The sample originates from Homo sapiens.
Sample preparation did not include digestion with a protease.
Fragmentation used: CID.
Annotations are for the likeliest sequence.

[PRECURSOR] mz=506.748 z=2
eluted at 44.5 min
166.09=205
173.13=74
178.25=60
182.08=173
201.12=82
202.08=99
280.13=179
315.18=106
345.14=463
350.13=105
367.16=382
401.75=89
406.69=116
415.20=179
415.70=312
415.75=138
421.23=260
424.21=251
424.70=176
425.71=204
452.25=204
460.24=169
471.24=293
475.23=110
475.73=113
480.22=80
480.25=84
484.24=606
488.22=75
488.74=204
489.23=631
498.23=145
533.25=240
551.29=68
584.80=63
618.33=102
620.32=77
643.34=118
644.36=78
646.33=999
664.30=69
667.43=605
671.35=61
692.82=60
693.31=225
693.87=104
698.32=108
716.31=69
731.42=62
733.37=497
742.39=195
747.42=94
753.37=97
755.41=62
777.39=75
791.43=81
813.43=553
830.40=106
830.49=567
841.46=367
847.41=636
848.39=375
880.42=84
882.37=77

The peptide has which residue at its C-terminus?
It is phenylalanine (F).

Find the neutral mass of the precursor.
By the relation M = (m/z − 1.00728) × 2, M is 1011.481 Da.

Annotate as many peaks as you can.
y1 at 166.09, y2 at 280.13, y3 at 367.16, y4 at 480.25, y6 at 698.32, b3 at 315.18, b5 at 533.25, b6 at 646.33, b7 at 733.37, b8 at 847.41, b8++ at 424.21, y3-NH3 at 350.13, b8-H2O++ at 415.20, b8-NH3++ at 415.70, parent-NH3++ at 498.23

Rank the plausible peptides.
1. SARSMLSNF (confidence 99%)
Probably mixed in: VAVGRALYY, charge 2, m/z 506.28; its peaks: y1 at 182.08, y2 at 345.14, b7 at 667.43, y6 at 742.39, b8 at 830.49, y7 at 841.46